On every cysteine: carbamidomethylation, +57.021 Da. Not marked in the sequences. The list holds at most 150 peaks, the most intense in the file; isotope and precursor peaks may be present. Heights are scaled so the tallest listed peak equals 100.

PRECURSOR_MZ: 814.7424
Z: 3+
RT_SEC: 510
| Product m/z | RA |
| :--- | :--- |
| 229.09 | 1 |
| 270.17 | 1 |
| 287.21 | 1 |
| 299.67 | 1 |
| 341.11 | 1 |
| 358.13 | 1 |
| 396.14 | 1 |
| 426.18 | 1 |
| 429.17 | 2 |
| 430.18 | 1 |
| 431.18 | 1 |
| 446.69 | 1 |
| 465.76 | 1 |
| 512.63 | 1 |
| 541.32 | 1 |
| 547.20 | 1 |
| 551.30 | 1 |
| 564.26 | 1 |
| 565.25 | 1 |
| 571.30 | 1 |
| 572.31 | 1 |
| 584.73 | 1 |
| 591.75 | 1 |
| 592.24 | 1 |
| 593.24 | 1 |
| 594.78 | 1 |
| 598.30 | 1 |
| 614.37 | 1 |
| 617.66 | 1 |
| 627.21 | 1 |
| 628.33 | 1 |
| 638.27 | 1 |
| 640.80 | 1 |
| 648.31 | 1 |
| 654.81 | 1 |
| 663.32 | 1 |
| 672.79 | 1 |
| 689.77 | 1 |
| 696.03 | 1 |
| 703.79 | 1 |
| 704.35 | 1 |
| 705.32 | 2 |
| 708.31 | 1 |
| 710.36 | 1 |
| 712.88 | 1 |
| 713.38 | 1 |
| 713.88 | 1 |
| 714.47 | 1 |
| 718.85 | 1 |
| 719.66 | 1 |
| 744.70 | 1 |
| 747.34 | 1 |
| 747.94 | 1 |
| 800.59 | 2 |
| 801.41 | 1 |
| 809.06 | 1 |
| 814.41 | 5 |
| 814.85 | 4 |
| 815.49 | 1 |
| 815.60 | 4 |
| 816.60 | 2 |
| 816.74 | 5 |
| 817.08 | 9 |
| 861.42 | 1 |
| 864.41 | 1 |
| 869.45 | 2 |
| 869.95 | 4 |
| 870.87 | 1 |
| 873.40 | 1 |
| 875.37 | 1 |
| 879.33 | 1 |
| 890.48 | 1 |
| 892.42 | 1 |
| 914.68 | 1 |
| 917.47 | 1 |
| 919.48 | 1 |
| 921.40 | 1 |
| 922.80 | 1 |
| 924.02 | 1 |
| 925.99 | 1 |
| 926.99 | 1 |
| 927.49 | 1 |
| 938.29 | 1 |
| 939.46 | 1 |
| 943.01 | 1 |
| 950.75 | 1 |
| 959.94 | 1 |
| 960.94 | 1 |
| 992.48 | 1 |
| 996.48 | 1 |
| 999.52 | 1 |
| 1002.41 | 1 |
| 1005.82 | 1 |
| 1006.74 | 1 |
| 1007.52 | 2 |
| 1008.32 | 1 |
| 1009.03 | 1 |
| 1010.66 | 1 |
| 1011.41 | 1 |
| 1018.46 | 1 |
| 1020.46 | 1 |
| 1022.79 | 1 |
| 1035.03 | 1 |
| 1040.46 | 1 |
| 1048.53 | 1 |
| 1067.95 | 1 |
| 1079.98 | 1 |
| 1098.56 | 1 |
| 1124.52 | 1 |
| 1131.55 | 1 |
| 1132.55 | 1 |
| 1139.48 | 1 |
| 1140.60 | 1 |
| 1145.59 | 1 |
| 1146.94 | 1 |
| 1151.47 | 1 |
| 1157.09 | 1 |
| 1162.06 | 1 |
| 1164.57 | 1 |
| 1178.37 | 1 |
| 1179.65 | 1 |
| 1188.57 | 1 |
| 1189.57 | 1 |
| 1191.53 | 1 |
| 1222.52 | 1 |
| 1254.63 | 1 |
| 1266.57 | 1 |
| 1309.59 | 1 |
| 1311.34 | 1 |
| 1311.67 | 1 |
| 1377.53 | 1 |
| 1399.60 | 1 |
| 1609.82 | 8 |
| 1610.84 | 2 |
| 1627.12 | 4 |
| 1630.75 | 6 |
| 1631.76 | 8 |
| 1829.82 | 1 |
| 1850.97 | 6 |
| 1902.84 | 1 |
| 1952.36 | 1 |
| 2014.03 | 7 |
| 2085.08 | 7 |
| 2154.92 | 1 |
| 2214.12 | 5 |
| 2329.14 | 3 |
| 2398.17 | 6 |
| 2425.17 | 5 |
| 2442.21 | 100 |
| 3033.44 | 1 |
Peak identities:
y5: 614.37
y10: 1140.60
y11: 1254.63
y12: 1311.67
y13²⁺: 712.88
y15: 1609.82
y16²⁺: 869.45
y17: 1850.97
y17²⁺: 925.99
y18: 2014.03
y18²⁺: 1007.52
y19: 2085.08
y20: 2214.12
y21²⁺: 1164.57
b2: 229.09
b3: 358.13
b4: 429.17
b5: 592.24
b6: 705.32
b9: 1018.46
b10: 1131.55
b11: 1188.57
y17-NH3²⁺: 917.47
y20-H2O²⁺: 1098.56
b3-NH3: 341.11
parent-NH3³⁺: 809.06
parent: 2442.21
b5 13C: 593.24
y13²⁺ 13C: 713.38
y16²⁺ 13C: 869.95
b10 13C: 1132.55
b11 13C: 1189.57
y15 13C: 1610.84
Proposed peptides: {"[Carbamyl]-ANEAYLQGQLGNPKGEDQPNKK": "30%"}
Observed mass: 2441.205 Da

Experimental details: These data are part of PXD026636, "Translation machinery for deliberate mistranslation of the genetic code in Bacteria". Origin (species): Escherichia coli. Proteins were digested with trypsin. Data acquired on timsTOF Pro.